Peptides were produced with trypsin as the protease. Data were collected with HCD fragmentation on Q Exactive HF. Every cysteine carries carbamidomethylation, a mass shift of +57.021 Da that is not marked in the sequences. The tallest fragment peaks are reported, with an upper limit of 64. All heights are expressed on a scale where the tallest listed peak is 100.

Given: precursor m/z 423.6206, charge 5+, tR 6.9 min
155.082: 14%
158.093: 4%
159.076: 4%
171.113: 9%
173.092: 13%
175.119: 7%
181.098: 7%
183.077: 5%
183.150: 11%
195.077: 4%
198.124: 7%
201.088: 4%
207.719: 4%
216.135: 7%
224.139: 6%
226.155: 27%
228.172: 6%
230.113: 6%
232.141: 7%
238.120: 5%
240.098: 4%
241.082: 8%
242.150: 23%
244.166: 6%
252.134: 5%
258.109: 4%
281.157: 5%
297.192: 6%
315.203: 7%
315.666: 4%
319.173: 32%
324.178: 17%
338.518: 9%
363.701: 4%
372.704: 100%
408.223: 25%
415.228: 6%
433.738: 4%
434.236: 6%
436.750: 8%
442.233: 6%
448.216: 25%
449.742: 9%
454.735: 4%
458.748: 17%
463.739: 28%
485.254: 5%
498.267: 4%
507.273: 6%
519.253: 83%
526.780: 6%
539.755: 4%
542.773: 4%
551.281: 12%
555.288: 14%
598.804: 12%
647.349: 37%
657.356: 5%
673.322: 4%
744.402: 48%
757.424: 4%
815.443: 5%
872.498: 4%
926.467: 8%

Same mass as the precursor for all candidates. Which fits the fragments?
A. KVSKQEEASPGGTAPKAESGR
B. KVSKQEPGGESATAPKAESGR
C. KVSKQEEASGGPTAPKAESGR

Select C (KVSKQEEASGGPTAPKAESGR).

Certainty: 0.90
Fragment ions:
155.082	int. GP
158.093	y(1)-NH3
159.076	int. AS
173.092	int. TA
175.119	y(1)
183.077	int. EA-H2O
198.124	int. SK-H2O
201.088	int. EA
216.135	int. SK
226.155	int. PK
228.172	b(2)
230.113	int. QE-CO
232.141	y(2)
240.098	int. QE-H2O
258.109	int. QE
297.192	b(3)-H2O
315.203	b(3)
315.666	y(6)-NH3²⁺
319.173	y(3)
324.178	y(6)²⁺
338.518	y(10)³⁺
363.701	y(7)-H2O²⁺
372.704	y(7)²⁺
408.223	y(8)²⁺
415.228	b(7)²⁺
442.233	b(8)-NH3²⁺
448.216	y(4)
449.742	y(9)-H2O²⁺
458.748	y(9)²⁺
485.254	b(9)-H2O²⁺
498.267	y(10)-H2O²⁺
507.273	y(10)²⁺
519.253	y(5)
526.780	y(11)-H2O²⁺
542.773	b(11)-NH3²⁺
551.281	b(11)²⁺
555.288	y(12)-H2O²⁺
598.804	y(13)-H2O²⁺
647.349	y(6)
744.402	y(7)
815.443	y(8)